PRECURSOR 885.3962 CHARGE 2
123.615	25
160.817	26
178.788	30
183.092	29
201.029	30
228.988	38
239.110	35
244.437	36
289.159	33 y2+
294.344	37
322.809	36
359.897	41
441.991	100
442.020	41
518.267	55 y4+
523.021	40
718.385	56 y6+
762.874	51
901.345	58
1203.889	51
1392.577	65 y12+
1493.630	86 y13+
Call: YLTADDDEETVTQNR
Match confidence: 90%
Alternative assignments: nothing close
Elemental formula: C72H112N20O32
Theoretical neutral mass: 1768.7752 Da
Mass error: +1.5 ppm
Explained intensity: 30%
Cleavages seen: 5 of 14

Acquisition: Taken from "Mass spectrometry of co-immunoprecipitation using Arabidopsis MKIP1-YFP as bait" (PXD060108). Derived from Arabidopsis thaliana. The sample: strain: Col-0; extract: anti-YFP co-immunoprecipitate. Enzyme: trypsin. The instrument was Q Exactive. Charge deconvolution was applied to those fragments whose charge was readable.